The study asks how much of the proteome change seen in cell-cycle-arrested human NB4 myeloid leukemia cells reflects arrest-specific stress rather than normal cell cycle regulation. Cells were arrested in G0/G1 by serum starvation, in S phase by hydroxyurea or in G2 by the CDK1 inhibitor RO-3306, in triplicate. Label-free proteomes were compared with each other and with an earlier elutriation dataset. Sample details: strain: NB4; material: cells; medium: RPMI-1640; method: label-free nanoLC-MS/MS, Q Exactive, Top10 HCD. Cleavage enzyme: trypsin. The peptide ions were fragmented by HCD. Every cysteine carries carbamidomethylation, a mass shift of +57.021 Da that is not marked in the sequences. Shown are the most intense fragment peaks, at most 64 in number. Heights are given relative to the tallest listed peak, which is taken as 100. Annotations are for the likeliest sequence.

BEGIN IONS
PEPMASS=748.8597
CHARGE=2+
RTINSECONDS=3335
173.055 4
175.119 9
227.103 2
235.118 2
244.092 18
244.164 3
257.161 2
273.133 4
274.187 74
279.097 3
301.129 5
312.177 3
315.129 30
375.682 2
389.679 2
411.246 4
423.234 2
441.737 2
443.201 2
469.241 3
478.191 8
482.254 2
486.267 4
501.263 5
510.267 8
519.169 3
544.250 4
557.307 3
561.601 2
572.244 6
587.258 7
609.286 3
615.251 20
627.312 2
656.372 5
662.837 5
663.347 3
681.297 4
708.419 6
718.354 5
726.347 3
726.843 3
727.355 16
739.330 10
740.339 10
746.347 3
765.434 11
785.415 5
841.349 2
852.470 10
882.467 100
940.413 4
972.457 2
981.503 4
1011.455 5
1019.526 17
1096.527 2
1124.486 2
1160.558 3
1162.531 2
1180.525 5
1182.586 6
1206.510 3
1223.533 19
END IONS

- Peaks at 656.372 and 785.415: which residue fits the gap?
  The peaks are 129.043 apart, matching glutamate (E) with residue mass 129.043.

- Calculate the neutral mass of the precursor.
  In daltons, 1495.705, from (m/z − 1.00728) × 2.

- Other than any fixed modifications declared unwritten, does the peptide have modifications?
  Yes, the peptide has carbamylation on the N-terminus.

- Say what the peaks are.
    175.119 y1+
  274.187 y2+
  486.267 y4+
  557.307 y5+
  656.372 y6+
  785.415 y7+
  882.467 y8+
  441.737 y8++
  1019.526 y9+
  510.267 y9++
  1182.586 y10+
  627.312 y11++
  662.837 y12++
  173.055 b1+
  244.092 b2+
  315.129 b3+
  478.191 b4+
  615.251 b5+
  841.349 b7+
  940.413 b8+
  1011.455 b9+
  1223.533 b11+
  257.161 y2-NH3+
  469.241 y4-NH3+
  501.263 y9-H2O++
  587.258 a5+
  740.339 prec-NH3++
  227.103 int PE
  235.118 int HP
  273.133 int YH-CO
  301.129 int YH
  443.201 int AAYH
  609.286 int PEVAPD

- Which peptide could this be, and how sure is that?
  (carb)-EAAYHPEVAPDVR (0.99)

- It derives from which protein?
  Talin-1 (TLN1, Q9Y490), residues 2221 to 2233.

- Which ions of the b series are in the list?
  b1, b2, b3, b4, b5, b7, b8, b9 and b11.